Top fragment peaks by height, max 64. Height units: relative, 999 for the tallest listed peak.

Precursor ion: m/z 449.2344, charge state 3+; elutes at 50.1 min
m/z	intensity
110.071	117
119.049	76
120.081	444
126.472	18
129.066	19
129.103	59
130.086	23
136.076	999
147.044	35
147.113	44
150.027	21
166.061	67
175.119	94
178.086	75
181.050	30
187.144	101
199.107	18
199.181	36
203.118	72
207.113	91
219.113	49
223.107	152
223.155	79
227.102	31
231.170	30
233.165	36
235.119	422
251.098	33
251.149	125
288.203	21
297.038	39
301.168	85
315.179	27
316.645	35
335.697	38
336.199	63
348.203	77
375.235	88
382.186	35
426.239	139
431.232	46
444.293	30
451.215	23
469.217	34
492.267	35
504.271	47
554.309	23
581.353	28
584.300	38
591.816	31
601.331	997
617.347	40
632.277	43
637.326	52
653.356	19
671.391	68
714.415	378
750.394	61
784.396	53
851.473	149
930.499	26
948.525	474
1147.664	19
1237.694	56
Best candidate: YSFPHLPESIR
ID confidence: firm, 99%
Lower-ranked matches: none in contention
Molecular formula: C63H92N16O17 | Monoisotopic mass: 1344.6826 Da | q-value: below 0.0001 | Protein: C2H2-type domain-containing protein (SMACR_01368, A0A8S8ZUS5) | Protein positions: 231-241 | Measured neutral mass: 1344.681 Da
Ions assigned: 110.071 imm H, 120.081 imm F, 136.076 imm Y, 175.119 y1, 199.107 internal PE-CO, 223.107 a2, 223.155 internal HL-CO, 227.102 internal PE, 235.119 internal PH, 251.149 internal HL, 288.203 y2, 301.168 y5^2, 316.645 b5^2, 348.203 internal PHL, 375.235 y3, 382.186 internal FPH, 426.239 y7^2, 469.217 internal SFPH, 584.300 y5-NH3, 591.816 y10^2, 601.331 y5, 632.277 b5, 714.415 y6, 851.473 y7, 948.525 y8

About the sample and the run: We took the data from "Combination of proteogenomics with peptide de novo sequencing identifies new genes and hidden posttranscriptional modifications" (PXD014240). Organism of origin: Sordaria macrospora. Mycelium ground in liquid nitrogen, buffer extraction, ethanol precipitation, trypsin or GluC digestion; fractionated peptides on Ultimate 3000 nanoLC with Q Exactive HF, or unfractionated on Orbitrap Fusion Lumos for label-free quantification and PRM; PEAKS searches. Recorded for this sample: strain: R19027 (wild type); genotype: wild type; genome: PRJNA391581; material: mycelium; time: 7 days; medium: BMM liquid medium; method: trypsin digestion, pH 8. The peptides result from digestion with trypsin.